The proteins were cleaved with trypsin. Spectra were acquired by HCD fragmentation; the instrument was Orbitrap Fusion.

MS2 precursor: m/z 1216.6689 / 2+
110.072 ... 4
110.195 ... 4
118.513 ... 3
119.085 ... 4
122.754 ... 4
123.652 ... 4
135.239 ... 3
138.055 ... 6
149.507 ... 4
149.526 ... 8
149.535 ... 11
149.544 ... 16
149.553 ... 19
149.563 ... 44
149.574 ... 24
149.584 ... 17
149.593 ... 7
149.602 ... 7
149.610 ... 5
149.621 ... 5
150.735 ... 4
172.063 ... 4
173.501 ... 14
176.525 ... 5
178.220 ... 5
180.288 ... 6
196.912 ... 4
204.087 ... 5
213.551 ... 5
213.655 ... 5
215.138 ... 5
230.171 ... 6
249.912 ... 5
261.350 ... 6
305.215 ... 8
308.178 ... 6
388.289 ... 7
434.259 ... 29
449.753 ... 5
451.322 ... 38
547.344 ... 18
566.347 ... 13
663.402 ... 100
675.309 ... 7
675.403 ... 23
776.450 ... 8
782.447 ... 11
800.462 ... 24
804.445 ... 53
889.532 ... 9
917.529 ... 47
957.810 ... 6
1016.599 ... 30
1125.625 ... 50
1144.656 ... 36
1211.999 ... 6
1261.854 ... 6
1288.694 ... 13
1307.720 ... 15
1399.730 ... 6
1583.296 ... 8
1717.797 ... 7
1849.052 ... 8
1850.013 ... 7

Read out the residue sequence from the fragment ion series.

Since the precursor at m/z 1216.6689 has charge 2+, its neutral mass is 2431.323 Da.

y series, reading in from the C-terminus, initial value water plus a proton (19.018):
y1 451.322: +432.304 = K(+304.21)
y2 566.347: +115.025 = D
y3 663.402: +97.055 = P
y4 800.462: +137.060 = H
y 1125.625: +325.163 = residues not identified by this step
y 1288.694: +163.069 = Y
From the last y ion up to MH+: 1143.64 = residues not identified by this step

The b-ion series, read from the N-terminus, with a start of 1.007 (one proton):
b1 434.259: +433.252 = E with the terminal +304.21
b2 547.344: +113.085 = L/I
b3 675.403: +128.059 = Q
b4 804.445: +129.042 = E
b5 917.529: +113.084 = L/I
b6 1016.599: +99.070 = V
b7 1144.656: +128.057 = Q
b8 1307.720: +163.064 = Y

Reading, N- to C-terminus: [+304.2071]-ELQELVQY(325.163 Da)HPDK[+304.2071] (unresolved stretches are given as masses). L = Leu or Ile.

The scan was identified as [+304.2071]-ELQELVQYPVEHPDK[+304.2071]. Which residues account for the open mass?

325.163 Da is PVE, whose residues add up to 325.164.
The peptide's calculated mass is 2431.324 Da.

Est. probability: 0.99
Annotation: 451.32 (y1) | 566.35 (y2) | 663.40 (y3) | 800.46 (y4) | 1125.63 (y7) | 1288.69 (y8) | 434.26 (b1) | 547.34 (b2) | 675.40 (b3) | 804.45 (b4) | 917.53 (b5) | 1016.60 (b6) | 1144.66 (b7) | 1307.72 (b8) | 782.45 (y4-H2O) | 1399.73 (y9-NH3) | 776.45 (a4) | 889.53 (a5) | 675.31 (int PVEHPD) | 110.07 (imm. H) | 305.22 (whole tag)